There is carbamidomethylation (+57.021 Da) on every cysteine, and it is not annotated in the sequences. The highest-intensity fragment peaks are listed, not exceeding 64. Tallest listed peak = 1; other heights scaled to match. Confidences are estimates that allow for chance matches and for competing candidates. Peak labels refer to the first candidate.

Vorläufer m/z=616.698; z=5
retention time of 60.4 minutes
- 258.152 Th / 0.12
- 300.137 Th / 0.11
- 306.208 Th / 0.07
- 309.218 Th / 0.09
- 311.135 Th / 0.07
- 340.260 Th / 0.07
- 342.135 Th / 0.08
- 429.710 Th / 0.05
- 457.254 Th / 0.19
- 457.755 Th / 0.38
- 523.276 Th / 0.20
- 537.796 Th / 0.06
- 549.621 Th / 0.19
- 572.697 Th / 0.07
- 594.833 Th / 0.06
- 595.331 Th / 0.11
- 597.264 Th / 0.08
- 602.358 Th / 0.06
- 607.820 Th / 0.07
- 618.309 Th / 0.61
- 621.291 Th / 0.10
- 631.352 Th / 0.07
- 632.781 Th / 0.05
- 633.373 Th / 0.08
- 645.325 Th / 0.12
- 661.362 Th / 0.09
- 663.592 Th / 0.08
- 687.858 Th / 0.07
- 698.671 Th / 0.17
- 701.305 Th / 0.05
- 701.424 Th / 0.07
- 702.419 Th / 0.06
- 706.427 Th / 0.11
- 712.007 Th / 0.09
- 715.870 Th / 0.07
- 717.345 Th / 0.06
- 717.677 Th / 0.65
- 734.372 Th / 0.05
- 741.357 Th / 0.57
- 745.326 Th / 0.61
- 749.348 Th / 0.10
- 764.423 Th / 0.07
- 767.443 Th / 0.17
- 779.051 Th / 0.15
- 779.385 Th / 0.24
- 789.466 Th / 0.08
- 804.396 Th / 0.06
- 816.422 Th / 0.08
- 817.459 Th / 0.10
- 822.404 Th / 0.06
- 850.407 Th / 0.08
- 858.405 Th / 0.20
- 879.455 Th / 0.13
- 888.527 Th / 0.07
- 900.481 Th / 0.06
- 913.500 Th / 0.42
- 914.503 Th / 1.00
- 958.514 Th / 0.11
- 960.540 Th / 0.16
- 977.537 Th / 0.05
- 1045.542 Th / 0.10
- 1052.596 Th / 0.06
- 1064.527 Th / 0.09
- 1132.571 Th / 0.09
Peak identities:
706.427 → y6
958.514 → y8
549.621 → y13+++
645.325 → y16+++
698.671 → y17+++
717.677 → y18+++
741.357 → y19+++
779.051 → y20+++
745.326 → b6
858.405 → b7
429.710 → b7++
300.137 → b5-NH3++
779.385 → y20+++ 13C
Proposed sequence: DGRWTELAGCTADFRNRDHDTFLAVR (prob. 0.90)
Mods: only the fixed ones
Intensity explained: 34%
Bonds covered: 8 of 25
Protein: Vesicular integral-membrane protein VIP36 (LMAN2, Q12907)
Residues: 193-218

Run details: The material is from Homo sapiens. Sample details: strain: U2OS; treatment: hydroxyurea; time: 2 h; extract: His10-SUMO-2 conjugate purification (denaturing). Proteins were cut into peptides with trypsin. Fragmentation used: HCD.